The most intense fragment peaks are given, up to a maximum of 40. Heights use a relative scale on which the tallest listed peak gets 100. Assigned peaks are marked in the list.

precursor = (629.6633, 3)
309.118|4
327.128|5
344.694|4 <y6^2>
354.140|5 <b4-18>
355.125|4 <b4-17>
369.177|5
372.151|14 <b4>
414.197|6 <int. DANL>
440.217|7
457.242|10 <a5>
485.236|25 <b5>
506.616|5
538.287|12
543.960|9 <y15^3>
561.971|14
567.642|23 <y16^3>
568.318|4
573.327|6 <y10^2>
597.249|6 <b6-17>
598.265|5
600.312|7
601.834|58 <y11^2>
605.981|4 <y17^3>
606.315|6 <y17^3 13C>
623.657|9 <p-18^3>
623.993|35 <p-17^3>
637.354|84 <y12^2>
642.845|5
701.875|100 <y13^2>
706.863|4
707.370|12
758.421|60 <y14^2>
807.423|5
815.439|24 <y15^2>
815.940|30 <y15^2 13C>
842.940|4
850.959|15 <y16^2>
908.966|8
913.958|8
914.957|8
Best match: ADANLEAGSLKETRANRA 90%
Chemical formula: C76H131N27O29
Mass error: +4.0 ppm
Explained intensity: 81%
Backbone bonds with an ion: 9 of 17
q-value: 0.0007
Source protein: Fibrillin-1 (Fbn1, Q61554)
Species: Mus musculus
Measured neutral mass: 1885.968 Da
Stretches of unproven order: S9-E12, T13-A18

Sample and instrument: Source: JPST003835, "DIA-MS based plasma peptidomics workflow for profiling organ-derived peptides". The sample originates from Mus musculus. Endogenous peptide extraction from mouse plasma (6 µL equivalent) and organs (400 µg equivalent); timsTOF HT LC-MS with DDA and DIA acquisition; some liver DDA runs compare precursor charge ranges 1-5 and 2-5. Sample conditions: material: plasma; extract: endogenous peptide extract. The peptides were measured without protease digestion. The mass spectrometer used for acquisition was timsTOF HT.